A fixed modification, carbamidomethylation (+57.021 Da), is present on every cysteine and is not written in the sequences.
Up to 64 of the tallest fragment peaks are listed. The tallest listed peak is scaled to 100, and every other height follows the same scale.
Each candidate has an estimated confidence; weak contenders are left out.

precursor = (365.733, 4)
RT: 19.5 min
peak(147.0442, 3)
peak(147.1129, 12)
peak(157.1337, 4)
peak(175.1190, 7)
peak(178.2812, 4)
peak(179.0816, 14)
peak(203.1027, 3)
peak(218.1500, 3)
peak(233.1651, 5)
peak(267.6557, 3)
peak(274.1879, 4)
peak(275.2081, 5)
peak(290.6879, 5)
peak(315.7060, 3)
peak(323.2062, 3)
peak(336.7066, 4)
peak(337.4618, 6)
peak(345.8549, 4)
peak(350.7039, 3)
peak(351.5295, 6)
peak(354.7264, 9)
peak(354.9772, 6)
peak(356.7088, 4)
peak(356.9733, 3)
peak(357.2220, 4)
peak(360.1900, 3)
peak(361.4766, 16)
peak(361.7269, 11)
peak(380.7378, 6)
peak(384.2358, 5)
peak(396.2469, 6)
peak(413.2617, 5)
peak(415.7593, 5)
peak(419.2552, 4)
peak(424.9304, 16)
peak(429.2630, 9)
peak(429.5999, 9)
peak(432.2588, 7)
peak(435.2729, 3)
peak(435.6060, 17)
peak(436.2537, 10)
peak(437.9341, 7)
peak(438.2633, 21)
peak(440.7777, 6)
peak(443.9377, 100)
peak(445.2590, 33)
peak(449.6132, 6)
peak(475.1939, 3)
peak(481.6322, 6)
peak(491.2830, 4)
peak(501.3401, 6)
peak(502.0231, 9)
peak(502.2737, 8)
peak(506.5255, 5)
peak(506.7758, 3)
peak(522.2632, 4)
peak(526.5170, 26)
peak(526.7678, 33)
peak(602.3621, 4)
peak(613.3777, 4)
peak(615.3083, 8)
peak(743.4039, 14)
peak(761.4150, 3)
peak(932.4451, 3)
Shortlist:
#1 IGPRRIHTVRVR (firm, 99%)
PTMs: none
Intensity explained: 16%
Bonds covered: 7 of 11
Precursor neutral mass: 1458.903 Da
Identified fragments: 175.1190 y1 +R, 274.1879 y2 +V, 315.7060 y5^2 +TVR, 384.2358 y6^2 +H, 440.7777 y7^2 +I, 323.2062 y10^4 +PRR, 449.6132 y11^3 +G, 337.4618 y11^4, 290.6879 b5^2, 415.7593 b7^2 +IH, 396.2469 b10^3 +TVR, 413.2617 y3-NH3, 613.3777 y5-NH3, 361.4766 p-NH3^4, 361.7269 p-NH3^4+i

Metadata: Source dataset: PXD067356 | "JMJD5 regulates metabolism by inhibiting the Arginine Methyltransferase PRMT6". Species listed for the study: Homo sapiens and Mus musculus. The sample: genotype: JMJD5 catalytically dead mutant. Protease for the digest: trypsin. Mass spectrometer: Orbitrap Fusion Lumos. Fragmentation method: HCD.